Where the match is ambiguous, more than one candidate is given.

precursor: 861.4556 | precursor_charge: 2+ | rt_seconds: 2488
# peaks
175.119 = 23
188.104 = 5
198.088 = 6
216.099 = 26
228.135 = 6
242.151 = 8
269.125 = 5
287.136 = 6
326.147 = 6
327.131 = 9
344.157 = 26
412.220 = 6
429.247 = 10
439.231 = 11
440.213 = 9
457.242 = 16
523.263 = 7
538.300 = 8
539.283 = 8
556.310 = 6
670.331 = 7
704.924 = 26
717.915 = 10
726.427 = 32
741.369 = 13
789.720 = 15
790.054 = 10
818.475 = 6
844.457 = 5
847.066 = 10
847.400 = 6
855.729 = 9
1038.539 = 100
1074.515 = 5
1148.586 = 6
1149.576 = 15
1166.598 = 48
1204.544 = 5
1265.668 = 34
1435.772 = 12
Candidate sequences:
- NTAGLVQPTVAFGQYR [99%]
Modifications: none | Calculated mass: 1720.8897 Da | Error: +4.1 ppm | Explained intensity: 75% | Protein match: Uncharacterized protein (NITINOP_2207, A0A0S4KXI0) | Residues: 210-225 | Measured neutral mass: 1720.897 Da | Order not shown by the fragments: N1-T2, P8-V10, G13-Y15
Peak identities: 175.119 is y1; 188.104 is a2; 198.088 is b2-18; 216.099 is b2; 228.135 is int(VQ); 242.151 is int(AGL); 269.125 is b3-18; 287.136 is b3; 326.147 is b4-18; 327.131 is b4-17; 344.157 is b4; 429.247 is a5; 439.231 is b5-18; 440.213 is b5-17; 457.242 is b5; 523.263 is y4; 538.300 is b6-18; 539.283 is b6-17; 556.310 is b6; 670.331 is y5; 741.369 is y6; 1038.539 is y9; 1148.586 is y10-18; 1149.576 is y10-17; 1166.598 is y10; 1265.668 is y11; 1435.772 is y13

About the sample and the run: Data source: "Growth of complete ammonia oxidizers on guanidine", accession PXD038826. This sample is of Candidatus Nitrospira inopinata origin. Proteins were digested with trypsin. The instrument in this experiment was Q Exactive HF; ions were fragmented by HCD.